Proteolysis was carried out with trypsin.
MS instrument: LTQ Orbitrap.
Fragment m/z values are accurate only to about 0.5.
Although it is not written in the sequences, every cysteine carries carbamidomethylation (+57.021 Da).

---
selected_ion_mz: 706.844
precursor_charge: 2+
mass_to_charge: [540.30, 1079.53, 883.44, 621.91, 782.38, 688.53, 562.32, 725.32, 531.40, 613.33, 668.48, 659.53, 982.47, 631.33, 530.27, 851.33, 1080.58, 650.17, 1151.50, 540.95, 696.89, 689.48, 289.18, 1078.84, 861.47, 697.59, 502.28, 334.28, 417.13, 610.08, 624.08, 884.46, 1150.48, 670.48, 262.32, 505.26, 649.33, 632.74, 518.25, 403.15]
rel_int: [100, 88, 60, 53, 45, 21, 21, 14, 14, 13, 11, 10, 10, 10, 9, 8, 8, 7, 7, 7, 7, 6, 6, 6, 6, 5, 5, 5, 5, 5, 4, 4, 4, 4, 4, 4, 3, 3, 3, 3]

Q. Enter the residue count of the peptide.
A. 13 residues in total.

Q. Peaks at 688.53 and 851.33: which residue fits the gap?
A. The residue mass of tyrosine (Y) is 163.06, which matches the gap of 162.80.

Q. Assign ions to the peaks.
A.
* 262.32 = y2 +SR
* 505.26 = y4 +NE
* 562.32 = y5 +G
* 725.32 = y6 +Y
* 782.38 = y7 +G
* 883.44 = y8 +T
* 982.47 = y9 +V
* 1079.53 = y10 +P
* 540.30 = y10++
* 621.91 = y11++ +Y
* 334.28 = b3 +IGY
* 530.27 = b5 +PV
* 631.33 = b6 +T
* 688.53 = b7 +G
* 851.33 = b8 +Y
* 1151.50 = b11 +GNE
* 531.40 = y10-H2O++
* 613.33 = b6-H2O
* 670.48 = b7-H2O
* 403.15 = a4
* 502.28 = a5
* 689.48 = b7 isotope
* 884.46 = y8 isotope
* 1080.58 = y10 isotope

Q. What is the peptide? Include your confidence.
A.
#1 IGYPVTGYGNESR [99%]

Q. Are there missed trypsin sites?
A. Zero.

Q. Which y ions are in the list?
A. y2, y4, y5, y6, y7, y8, y9, y10 and y11.

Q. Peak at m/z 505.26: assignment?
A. The peak at m/z 505.26 is y4: the last 4 residues (NESR), charge 1+.